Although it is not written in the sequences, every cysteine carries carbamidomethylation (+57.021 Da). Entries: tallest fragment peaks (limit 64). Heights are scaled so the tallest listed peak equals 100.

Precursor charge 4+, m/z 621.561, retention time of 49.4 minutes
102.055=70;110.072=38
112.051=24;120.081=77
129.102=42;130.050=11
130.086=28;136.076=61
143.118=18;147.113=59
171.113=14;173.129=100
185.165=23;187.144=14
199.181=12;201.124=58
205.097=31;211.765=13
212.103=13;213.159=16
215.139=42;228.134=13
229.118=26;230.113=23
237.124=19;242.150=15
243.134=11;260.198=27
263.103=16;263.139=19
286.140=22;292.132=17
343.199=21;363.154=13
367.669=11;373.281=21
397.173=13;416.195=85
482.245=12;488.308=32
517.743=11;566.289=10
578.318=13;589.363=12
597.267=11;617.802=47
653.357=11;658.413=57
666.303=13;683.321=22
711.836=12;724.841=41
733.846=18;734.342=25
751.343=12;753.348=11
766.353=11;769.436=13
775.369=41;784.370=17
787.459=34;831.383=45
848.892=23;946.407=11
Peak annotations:
immonium E: 102.055
immonium H: 110.072
y1-H2O: 129.102
y1-NH3: 130.086
immonium Y: 136.076
int GL-CO: 143.118
y1: 147.113
int GL: 171.113
a2: 173.129
y3(2+): 187.144
b2: 201.124
int LD: 229.118
y2: 260.198
int GLD: 286.140
y3: 373.281
y4: 488.308
b5: 566.289
b10(2+): 617.802
y6: 658.413
b11(2+): 683.321
b12-H2O(2+): 724.841
b12(2+): 733.846
b12(2+) 13C: 734.342
b13-H2O(2+): 775.369
b13(2+): 784.370
y7: 787.459
b14(2+): 848.892
What it could be:
* SLLDHHYRPDMTTEEGLDLLK - high, 99%
Modifications: none
Molecular formula: C108H171N29O36S
Explained intensity: 57%
Backbone bonds with an ion: 12 of 20
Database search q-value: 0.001
From protein: Proteasome subunit beta type-4 (PRE1, P22141)
Residues: 142-162
Organism: Saccharomyces cerevisiae
Observed mass: 2482.215 Da
Cleavage: one end was not made by the enzyme
Residues whose order the peaks leave open: S1-L2, L3-H5, H6-D10, G16-L17

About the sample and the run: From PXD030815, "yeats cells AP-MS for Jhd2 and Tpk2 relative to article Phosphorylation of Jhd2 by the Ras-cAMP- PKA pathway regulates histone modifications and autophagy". Source organism: Saccharomyces cerevisiae. Experimental condition: material: affinity-purified protein complexes from cell lysate; medium: YPD rich medium; time: grown to OD600 1.0; extract: anti-FLAG or IgG bead affinity purification, on-bead trypsin digest. Proteins were digested with trypsin. Fragmentation was carried out by HCD, with Q Exactive HF as the instrument.